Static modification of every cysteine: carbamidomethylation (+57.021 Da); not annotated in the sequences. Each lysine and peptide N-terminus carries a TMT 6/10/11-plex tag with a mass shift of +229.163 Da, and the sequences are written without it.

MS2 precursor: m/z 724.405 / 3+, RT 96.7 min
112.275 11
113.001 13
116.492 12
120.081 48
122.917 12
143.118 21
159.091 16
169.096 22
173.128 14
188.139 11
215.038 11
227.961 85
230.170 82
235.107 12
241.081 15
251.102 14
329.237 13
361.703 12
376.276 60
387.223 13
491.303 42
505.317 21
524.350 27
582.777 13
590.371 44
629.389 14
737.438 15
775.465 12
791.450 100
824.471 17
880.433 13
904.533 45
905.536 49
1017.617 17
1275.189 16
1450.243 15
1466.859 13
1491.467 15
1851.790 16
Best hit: LFATELLESNSFVDK
Estimated probability: 99%
Modifications: only the fixed ones
Theoretical neutral mass: 2170.1927 Da
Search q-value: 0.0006
Protein's organism: Drosophila melanogaster
Observed mass: 2170.193 Da
Explained peaks: [(120.081, "imm. F"), (230.170, "whole tag"), (376.276, "y_1"), (491.303, "y_2"), (590.371, "y_3"), (737.438, "y_4"), (791.450, "b_5"), (824.471, "y_5"), (904.533, "b_6"), (905.536, "b_6 13C"), (1017.617, "b_7")]

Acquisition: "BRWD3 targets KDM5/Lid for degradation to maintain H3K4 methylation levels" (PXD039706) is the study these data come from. The material is from Drosophila melanogaster. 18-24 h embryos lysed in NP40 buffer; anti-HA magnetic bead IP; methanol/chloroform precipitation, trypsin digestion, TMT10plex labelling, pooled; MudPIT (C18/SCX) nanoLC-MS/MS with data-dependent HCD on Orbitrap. Recorded for this sample: material: embryos; time: 18-24 h after egg laying; extract: anti-HA immunoprecipitation; mixed conditions: BRWD3-HA IP and Oregon-R control IP, 3 replicates each. The proteins were cleaved with trypsin. Instrument: Orbitrap Fusion, HCD.